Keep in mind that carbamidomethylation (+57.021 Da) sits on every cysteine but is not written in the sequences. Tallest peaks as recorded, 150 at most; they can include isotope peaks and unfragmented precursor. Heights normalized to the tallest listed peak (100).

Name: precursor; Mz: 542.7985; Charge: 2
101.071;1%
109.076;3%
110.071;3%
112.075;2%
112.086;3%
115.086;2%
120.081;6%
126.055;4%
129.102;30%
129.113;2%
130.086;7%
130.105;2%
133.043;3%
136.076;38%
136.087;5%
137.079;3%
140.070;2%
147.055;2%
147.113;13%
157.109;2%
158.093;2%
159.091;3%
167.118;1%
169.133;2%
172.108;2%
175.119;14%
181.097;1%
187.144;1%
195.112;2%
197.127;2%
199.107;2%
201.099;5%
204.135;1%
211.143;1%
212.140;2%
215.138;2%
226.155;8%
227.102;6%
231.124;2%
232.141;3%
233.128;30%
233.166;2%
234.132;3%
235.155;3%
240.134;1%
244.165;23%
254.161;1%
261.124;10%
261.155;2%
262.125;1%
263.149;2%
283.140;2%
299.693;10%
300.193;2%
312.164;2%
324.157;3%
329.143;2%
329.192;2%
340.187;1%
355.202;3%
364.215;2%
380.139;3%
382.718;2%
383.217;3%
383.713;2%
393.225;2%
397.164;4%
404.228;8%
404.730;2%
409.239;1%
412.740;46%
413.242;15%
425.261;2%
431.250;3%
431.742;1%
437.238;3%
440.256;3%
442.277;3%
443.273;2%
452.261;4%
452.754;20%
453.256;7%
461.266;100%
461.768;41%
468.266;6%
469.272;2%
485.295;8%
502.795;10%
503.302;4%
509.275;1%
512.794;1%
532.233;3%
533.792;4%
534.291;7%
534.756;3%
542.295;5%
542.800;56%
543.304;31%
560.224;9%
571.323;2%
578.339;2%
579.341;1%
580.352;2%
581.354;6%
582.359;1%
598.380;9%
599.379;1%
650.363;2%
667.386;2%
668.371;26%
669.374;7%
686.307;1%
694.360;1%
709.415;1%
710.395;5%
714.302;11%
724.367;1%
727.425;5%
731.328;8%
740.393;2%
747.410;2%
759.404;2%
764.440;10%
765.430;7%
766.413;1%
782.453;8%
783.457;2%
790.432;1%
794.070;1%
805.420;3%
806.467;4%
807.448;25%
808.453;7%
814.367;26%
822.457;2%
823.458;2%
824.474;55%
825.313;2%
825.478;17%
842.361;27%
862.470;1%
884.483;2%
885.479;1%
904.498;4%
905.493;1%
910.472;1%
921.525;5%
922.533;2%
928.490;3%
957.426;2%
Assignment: YPPELPRGR, almost certain
Mods: none
Calculated mass: 1083.5825 Da
Error: -0.1 ppm
Explained intensity: 62%
Observed mass: 1083.582 Da
Residues the ladder does not order: P6-R7
Assigned peaks: [(112.086, "R-NH3 immonium"), (129.113, "R immonium"), (136.076, "Y immonium"), (137.079, "Y immonium 13C"), (157.109, "y1-H2O"), (158.093, "y1-NH3"), (167.118, "int. PP-CO"), (175.119, "y1"), (195.112, "int. PP"), (199.107, "int. PE-CO"), (211.143, "int. LP"), (227.102, "int. PE"), (232.141, "y2"), (233.128, "a2"), (234.132, "a2 13C"), (254.161, "int. PR"), (261.124, "b2"), (262.125, "b2 13C"), (299.693, "y5++"), (300.193, "y5++ 13C"), (324.157, "int. PPE"), (340.187, "int. PEL"), (364.215, "y6++"), (404.228, "y7-NH3++"), (404.730, "y7-NH3++ 13C"), (412.740, "y7++"), (413.242, "y7++ 13C"), (437.238, "int. PPEL"), (452.261, "y8-H2O++"), (452.754, "y8-NH3++"), (453.256, "y8-NH3++ 13C"), (461.266, "y8++"), (461.768, "y8++ 13C"), (468.266, "y4-NH3"), (469.272, "y4-NH3 13C"), (485.295, "y4"), (533.792, "precursor-H2O++"), (534.291, "precursor-NH3++"), (542.800, "precursor++"), (543.304, "precursor++ 13C"), (581.354, "y5-NH3"), (582.359, "y5-NH3 13C"), (598.380, "y5"), (599.379, "y5 13C"), (650.363, "int. PELPRG"), (709.415, "y6-H2O"), (710.395, "y6-NH3"), (727.425, "y6"), (806.467, "y7-H2O"), (807.448, "y7-NH3"), (808.453, "y7-NH3 13C"), (824.474, "y7"), (825.478, "y7 13C"), (904.498, "y8-NH3"), (910.472, "b8"), (921.525, "y8"), (922.533, "y8 13C")]

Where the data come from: Sample details: run type: standard. Fragmentation = HCD. These are synthetic peptides, not a digest.